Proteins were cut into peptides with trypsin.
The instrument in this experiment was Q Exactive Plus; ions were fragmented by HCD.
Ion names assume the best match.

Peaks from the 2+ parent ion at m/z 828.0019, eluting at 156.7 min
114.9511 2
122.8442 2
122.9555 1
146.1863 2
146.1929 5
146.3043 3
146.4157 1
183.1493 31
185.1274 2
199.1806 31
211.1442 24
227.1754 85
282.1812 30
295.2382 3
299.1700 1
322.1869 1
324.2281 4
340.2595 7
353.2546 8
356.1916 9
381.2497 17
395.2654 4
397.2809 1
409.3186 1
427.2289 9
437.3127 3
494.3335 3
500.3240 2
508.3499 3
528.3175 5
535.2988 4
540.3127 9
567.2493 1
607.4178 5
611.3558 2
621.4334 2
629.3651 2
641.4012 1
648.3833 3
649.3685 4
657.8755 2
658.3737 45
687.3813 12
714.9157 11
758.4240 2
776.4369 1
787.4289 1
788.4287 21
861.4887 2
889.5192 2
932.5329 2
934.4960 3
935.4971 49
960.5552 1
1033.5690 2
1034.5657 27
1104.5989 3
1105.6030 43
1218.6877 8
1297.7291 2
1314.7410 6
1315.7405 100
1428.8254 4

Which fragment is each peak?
{"y1 +R(+10)": 185.1274, "y2 +N": 299.1700, "y3 +G": 356.1916, "y4 +A": 427.2289, "y5 +L": 540.3127, "y6 +F": 687.3813, "y7 +T": 788.4287, "y8 +F": 935.4971, "y9 +V": 1034.5657, "y10 +A": 1105.6030, "y11 +I": 1218.6877, "y12 +P": 1315.7405, "y12 2+": 658.3737, "y13 +I": 1428.8254, "y13 2+": 714.9157, "b2 +LL": 227.1754, "b3 +I": 340.2595, "b4 +P": 437.3127, "b6 +IA": 621.4334, "y12-H2O": 1297.7291, "y12-H2O 2+": 649.3685, "a2": 199.1806, "a4": 409.3186, "internal-IP-CO": 183.1493, "internal-IP": 211.1442, "internal-PIA": 282.1812, "internal-LIP": 324.2281, "internal-PIAV": 381.2497, "internal-IPIA": 395.2654, "internal-PIAVF": 528.3175, "internal-PIAVFT": 629.3651}

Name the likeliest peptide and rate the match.
LLIPIAVFTFLAGNR(+10)
P(correct): 99%

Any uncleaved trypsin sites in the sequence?
Missed cleavages: none.

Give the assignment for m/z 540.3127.
m/z: 540.3127 | Ion: y5 | Description: the last 5 residues (LAGNR), charge 1+

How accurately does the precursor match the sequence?
Calculation gives m/z 827.9996, hence an error of +2.8 ppm.